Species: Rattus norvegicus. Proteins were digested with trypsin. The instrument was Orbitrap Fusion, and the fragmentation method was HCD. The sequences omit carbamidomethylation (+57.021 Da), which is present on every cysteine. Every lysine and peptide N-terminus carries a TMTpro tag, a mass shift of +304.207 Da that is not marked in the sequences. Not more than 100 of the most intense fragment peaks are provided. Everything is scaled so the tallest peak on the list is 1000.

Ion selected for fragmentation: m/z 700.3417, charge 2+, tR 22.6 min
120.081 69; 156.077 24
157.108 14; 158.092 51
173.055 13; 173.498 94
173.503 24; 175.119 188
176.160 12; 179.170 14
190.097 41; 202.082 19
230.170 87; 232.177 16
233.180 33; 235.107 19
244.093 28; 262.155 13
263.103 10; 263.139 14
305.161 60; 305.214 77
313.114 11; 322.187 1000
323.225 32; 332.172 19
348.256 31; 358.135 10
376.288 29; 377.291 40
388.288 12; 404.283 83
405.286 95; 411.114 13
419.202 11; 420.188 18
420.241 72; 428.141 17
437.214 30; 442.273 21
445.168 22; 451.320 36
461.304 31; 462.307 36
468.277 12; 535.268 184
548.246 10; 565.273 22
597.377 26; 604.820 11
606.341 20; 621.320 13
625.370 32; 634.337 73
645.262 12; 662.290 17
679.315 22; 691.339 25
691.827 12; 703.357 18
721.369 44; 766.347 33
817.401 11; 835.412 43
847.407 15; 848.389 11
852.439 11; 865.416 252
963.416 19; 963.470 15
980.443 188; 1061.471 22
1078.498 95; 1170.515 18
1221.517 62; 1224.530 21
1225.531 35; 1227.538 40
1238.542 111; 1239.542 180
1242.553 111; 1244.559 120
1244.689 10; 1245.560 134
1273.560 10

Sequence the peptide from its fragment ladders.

The precursor has m/z 700.3417 and charge 2+, which gives a neutral mass of 1398.669 Da.

y ladder as read from the C-terminus, with water plus a proton (19.018) as the base:
y1 175.119: +156.101 = R
y2 322.187: +147.068 = F
y3 437.214: +115.027 = D
y4 565.273: +128.059 = Q
y5 679.315: +114.042 = N
y6 766.347: +87.032 = S
y7 865.416: +99.069 = V
y8 980.443: +115.027 = D
From the end of the y ladder to the whole peptide (MH+): 419.23 = D with the terminal +304.21

b series | from N-terminus | start H+ (1.007):
b1 420.241: +419.234 = D with the terminal +304.21
b2 535.268: +115.027 = D
b3 634.337: +99.069 = V
b4 721.369: +87.032 = S
b5 835.412: +114.043 = N
b6 963.470: +128.058 = Q
b7 1078.498: +115.028 = D
From the last b ion to the whole peptide (MH+ - H2O): 303.17 = a gap that fits F + R (order open)

Peptide matched to the spectrum: DDVSNQDFR, computed mass 1398.670 Da.

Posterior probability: 99%
Fragment annotation:
| m/z | ion |
|---|---|
| 120.081 | imm(F) |
| 157.108 | y_1-H2O |
| 158.092 | y_1-NH3 |
| 175.119 | y_1 |
| 202.082 | internal-SN |
| 235.107 | internal-DF-CO |
| 244.093 | internal-QD |
| 263.103 | internal-DF |
| 305.161 | y_2-NH3 |
| 305.214 | intact tag |
| 322.187 | y_2 |
| 358.135 | internal-NQD |
| 419.202 | y_3-H2O |
| 420.188 | y_3-NH3 |
| 420.241 | b_1 |
| 437.214 | y_3 |
| 445.168 | internal-SNQD |
| 535.268 | b_2 |
| 548.246 | y_4-NH3 |
| 565.273 | y_4 |
| 606.341 | a_3 |
| 634.337 | b_3 |
| 662.290 | y_5-NH3 |
| 679.315 | y_5 |
| 691.339 | prec-H2O++ |
| 691.827 | prec-NH3++ |
| 703.357 | b_4-H2O |
| 721.369 | b_4 |
| 766.347 | y_6 |
| 817.401 | b_5-H2O |
| 835.412 | b_5 |
| 847.407 | y_7-H2O |
| 848.389 | y_7-NH3 |
| 865.416 | y_7 |
| 963.416 | y_8-NH3 |
| 963.470 | b_6 |
| 980.443 | y_8 |
| 1061.471 | b_7-NH3 |
| 1078.498 | b_7 |